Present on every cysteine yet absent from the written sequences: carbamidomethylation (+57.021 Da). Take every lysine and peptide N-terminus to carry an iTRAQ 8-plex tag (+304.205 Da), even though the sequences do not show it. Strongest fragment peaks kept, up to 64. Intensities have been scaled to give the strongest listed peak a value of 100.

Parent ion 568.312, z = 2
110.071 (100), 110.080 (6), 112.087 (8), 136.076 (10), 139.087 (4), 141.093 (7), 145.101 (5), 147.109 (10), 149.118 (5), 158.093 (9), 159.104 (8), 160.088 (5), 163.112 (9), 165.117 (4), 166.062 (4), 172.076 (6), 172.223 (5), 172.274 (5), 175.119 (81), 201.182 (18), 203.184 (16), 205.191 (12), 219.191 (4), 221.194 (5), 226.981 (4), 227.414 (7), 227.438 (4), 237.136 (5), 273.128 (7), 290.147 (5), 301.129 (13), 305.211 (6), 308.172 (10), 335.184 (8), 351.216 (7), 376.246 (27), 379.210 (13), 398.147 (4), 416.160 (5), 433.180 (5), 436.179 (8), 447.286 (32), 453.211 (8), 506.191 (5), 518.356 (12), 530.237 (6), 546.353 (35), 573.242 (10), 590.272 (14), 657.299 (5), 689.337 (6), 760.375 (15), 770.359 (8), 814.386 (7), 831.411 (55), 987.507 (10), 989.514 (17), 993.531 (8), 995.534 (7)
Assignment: AAVHYDR (prob. 99%)
Mods: only the fixed ones
Molecular formula: C43[13C]7H78N15[15N]O14
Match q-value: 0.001
Stretches of unproven order: none
Identified fragments:
110.071 100 immonium H
110.080 6 unassigned
112.087 8 immonium R-NH3
136.076 10 immonium Y
139.087 4 unassigned
141.093 7 unassigned
145.101 5 unassigned
147.109 10 unassigned
149.118 5 unassigned
158.093 9 y1-NH3
159.104 8 unassigned
160.088 5 unassigned
163.112 9 unassigned
165.117 4 unassigned
166.062 4 unassigned
172.076 6 unassigned
172.223 5 unassigned
172.274 5 unassigned
175.119 81 y1
201.182 18 unassigned
203.184 16 unassigned
205.191 12 unassigned
219.191 4 unassigned
221.194 5 unassigned
226.981 4 unassigned
227.414 7 unassigned
227.438 4 unassigned
237.136 5 int(VH)
273.128 7 unassigned
290.147 5 y2
301.129 13 int(HY)
305.211 6 cleaved tag
308.172 10 int(AVH)
335.184 8 unassigned
351.216 7 unassigned
376.246 27 b1
379.210 13 unassigned
398.147 4 unassigned
416.160 5 int(HYD)
433.180 5 unassigned
436.179 8 y3-NH3
447.286 32 b2
453.211 8 y3
506.191 5 unassigned
518.356 12 a3
530.237 6 unassigned
546.353 35 b3
573.242 10 y4-NH3
590.272 14 y4
657.299 5 unassigned
689.337 6 y5
760.375 15 y6
770.359 8 unassigned
814.386 7 unassigned
831.411 55 unassigned
987.507 10 unassigned
989.514 17 unassigned
993.531 8 unassigned
995.534 7 unassigned

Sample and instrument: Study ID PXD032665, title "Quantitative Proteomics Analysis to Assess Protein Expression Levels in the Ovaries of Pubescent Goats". Sample organism: Capra hircus. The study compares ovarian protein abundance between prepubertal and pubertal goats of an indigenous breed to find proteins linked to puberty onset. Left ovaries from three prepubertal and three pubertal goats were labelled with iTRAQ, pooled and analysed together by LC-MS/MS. Sample conditions: strain: Anhui white goat; material: ovary; itraq mix: prepubertal and pubertal ovaries. Protease used: trypsin. Analysis was carried out on Q Exactive HF.